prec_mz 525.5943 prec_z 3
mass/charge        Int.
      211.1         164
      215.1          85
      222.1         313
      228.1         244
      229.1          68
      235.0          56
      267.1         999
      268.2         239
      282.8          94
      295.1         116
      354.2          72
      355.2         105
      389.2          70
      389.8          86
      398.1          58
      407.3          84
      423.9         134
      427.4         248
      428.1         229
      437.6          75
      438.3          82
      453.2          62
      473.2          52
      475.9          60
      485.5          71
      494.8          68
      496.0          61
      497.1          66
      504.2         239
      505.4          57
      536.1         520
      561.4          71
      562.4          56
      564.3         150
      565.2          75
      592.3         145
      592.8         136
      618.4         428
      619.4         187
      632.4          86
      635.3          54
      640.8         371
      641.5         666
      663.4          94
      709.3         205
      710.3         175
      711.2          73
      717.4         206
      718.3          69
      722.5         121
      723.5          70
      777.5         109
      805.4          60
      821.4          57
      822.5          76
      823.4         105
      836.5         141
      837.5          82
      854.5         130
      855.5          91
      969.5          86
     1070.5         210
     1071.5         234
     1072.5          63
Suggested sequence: MYPITDHVGGPPYK
Conf.: 0.99
Modifications: none | Formula: C73H107N17O20S | Calculated mass: 1573.7599 Da | Error: +0.7 ppm | Species: Arabidopsis thaliana | Precursor neutral mass: 1573.761 Da | Specificity: one end was not made by the enzyme | Stretches of unproven order: P12-K14
Peak labels:
- 267.1: a2
- 295.1: b2
- 389.2: y3-H2O
- 407.3: y3
- 485.5: y9++
- 504.2: y4
- 536.1: y10++ or b10++
- 561.4: y5
- 592.3: y11++
- 618.4: y6
- 619.4: y6 isotope
- 640.8: y12++
- 717.4: y7
- 718.3: y7 isotope
- 722.5: y13++
- 854.5: y8
- 855.5: y8 isotope
- 969.5: y9
- 1070.5: y10
- 1071.5: b10
- 1072.5: b10 isotope

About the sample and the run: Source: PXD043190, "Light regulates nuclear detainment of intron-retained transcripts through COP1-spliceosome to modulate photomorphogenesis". Organism of origin: Arabidopsis thaliana. For digestion, trypsin was used. For these measurements the instrument was Orbitrap Fusion and fragmentation was done by HCD. Low-resolution MS/MS; allow 0.5 m/z on fragment masses.